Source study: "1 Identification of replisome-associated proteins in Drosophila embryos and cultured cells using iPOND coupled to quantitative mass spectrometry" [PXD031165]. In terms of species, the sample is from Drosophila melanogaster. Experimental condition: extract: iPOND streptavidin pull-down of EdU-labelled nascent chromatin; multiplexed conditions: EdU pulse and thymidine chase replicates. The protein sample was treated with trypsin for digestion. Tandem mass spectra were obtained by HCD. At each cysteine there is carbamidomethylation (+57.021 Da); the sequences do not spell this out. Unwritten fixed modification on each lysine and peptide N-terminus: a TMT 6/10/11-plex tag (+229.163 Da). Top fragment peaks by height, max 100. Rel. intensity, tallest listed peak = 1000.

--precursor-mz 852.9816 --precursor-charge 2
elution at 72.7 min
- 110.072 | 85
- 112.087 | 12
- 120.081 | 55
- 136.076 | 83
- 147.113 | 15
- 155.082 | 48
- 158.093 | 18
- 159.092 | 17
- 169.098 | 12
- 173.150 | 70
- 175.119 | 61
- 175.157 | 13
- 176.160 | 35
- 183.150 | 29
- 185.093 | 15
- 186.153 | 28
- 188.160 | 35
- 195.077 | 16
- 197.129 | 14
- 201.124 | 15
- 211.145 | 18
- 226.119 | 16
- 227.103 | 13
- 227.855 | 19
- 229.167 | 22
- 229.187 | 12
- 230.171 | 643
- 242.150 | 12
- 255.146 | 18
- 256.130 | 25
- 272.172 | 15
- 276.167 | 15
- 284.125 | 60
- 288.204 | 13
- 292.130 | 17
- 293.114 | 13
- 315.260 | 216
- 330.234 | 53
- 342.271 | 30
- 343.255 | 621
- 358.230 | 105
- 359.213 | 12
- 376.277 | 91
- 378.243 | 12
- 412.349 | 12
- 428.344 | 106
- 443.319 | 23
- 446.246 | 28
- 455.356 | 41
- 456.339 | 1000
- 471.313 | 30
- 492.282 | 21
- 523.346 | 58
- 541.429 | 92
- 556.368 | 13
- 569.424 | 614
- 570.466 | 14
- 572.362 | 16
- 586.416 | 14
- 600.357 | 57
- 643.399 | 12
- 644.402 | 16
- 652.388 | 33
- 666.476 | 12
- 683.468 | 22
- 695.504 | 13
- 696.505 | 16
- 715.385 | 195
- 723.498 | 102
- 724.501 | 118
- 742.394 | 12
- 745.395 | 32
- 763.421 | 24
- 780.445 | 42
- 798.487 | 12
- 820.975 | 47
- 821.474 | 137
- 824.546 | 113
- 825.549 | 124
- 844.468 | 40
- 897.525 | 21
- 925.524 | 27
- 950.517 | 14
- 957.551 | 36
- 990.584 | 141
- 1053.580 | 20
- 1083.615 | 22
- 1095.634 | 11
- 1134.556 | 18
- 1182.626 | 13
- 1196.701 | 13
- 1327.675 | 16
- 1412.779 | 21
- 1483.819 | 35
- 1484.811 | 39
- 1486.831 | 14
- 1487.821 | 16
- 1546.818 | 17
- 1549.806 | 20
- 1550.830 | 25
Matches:
- QLEDPIQEFK, probability 99%
PTMs: only the fixed ones
Mass error: -0.8 ppm
Share of listed intensity explained: 26%
Cleavages seen: 8 of 9
Source protein: Endoplasmic reticulum protein 44, isoform A (ERp44, Q95TL8)
Protein positions: 143-152
Matched peaks: 120.081 is imm(F), 230.171 is cleaved tag, 330.234 is a1+, 358.230 is b1+, 376.277 is y1+, 443.319 is a2+, 471.313 is b2+, 523.346 is y2+, 572.362 is a3+, 600.357 is b3+, 652.388 is y3+, 715.385 is b4+, 763.421 is y4-NH3+, 780.445 is y4+, 844.468 is precursor-NH3++, 897.525 is a6+, 925.524 is b6+, 990.584 is y6+, 1053.580 is b7+, 1182.626 is b8+